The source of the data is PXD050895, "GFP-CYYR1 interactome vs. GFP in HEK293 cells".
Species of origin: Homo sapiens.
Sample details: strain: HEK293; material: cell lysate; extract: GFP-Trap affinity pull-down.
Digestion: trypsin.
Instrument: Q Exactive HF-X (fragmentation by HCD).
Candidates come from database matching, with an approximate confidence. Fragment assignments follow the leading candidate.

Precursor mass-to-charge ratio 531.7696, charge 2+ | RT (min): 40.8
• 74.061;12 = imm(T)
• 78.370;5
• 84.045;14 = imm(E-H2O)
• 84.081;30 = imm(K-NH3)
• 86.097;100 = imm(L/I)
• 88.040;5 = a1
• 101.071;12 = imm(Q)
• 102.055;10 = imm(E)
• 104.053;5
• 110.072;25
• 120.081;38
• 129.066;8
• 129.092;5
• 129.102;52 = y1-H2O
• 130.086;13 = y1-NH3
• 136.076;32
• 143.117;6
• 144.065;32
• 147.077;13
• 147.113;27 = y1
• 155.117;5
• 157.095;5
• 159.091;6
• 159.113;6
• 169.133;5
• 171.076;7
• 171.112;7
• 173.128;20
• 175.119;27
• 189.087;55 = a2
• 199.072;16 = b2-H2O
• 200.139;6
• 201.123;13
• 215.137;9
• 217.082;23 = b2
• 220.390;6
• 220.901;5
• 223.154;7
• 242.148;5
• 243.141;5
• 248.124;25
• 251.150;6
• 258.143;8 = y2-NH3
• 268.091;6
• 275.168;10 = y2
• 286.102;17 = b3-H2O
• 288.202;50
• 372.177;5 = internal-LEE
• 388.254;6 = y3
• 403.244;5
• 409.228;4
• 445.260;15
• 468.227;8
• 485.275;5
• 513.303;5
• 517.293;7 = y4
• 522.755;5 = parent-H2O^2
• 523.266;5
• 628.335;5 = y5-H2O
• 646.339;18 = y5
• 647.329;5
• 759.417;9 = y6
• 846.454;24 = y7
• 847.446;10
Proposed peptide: DTSLEELQK [very strong]
Molecular formula: C44H75N11O19
Calculated mass: 1061.5241 Da
Mass error: +0.5 ppm
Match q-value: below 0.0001
Protein match: Stathmin-3 (STMN3, Q9NZ72)
Stretches of unproven order: D1-T2